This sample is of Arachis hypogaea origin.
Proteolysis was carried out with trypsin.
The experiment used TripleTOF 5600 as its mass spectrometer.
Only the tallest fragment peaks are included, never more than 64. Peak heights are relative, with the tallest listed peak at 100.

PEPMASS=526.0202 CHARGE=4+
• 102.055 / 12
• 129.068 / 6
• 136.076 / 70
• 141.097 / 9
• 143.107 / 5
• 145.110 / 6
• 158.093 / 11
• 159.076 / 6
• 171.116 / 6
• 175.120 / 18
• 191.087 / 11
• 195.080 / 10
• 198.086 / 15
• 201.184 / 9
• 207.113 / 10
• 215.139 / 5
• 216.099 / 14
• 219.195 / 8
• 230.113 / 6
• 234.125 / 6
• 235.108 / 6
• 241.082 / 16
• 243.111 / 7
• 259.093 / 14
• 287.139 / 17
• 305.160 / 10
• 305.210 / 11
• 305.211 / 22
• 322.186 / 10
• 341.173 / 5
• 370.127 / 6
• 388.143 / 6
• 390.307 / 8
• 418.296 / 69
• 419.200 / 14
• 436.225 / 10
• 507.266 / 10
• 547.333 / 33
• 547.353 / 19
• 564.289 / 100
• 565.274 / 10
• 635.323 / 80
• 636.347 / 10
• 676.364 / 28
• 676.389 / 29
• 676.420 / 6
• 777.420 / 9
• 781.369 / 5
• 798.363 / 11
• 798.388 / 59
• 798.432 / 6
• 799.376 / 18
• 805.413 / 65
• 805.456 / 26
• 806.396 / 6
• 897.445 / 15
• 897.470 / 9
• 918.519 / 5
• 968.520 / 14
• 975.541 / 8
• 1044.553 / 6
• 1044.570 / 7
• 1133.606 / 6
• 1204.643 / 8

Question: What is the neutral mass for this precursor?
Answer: Mass (neutral) 2100.052 Da, computed as (m/z − 1.00728) × 4.

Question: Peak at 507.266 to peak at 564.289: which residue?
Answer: Peak-to-peak difference 57.023; matches glycine (G), residue mass 57.021.

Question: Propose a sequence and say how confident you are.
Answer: (itraq8)-IEEELGSAAVYAGANFR
How sure: very strong
Alternative assignments: n/a

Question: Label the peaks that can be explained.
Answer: 175.120 = y1; 322.186 = y2; 436.225 = y3; 507.266 = y4; 564.289 = y5; 635.323 = y6; 798.388 = y7; 897.470 = y8; 418.296 = b1; 547.333 = b2; 676.389 = b3; 805.413 = b4; 918.519 = b5; 975.541 = b6; 1133.606 = b8; 1204.643 = b9; 158.093 = y1-NH3; 305.160 = y2-NH3; 419.200 = y3-NH3; 781.369 = y7-NH3; 1044.553 = b7-H2O; 390.307 = a1; 159.076 = int(SA); 198.086 = int(GSA-H2O); 207.113 = int(YA-CO); 216.099 = int(GSA); 230.113 = int(SAA); 235.108 = int(YA); 241.082 = int(EE-H2O); 243.111 = int(GAN); 259.093 = int(EE); 102.055 = imm. E; 136.076 = imm. Y; 305.211 = tag ion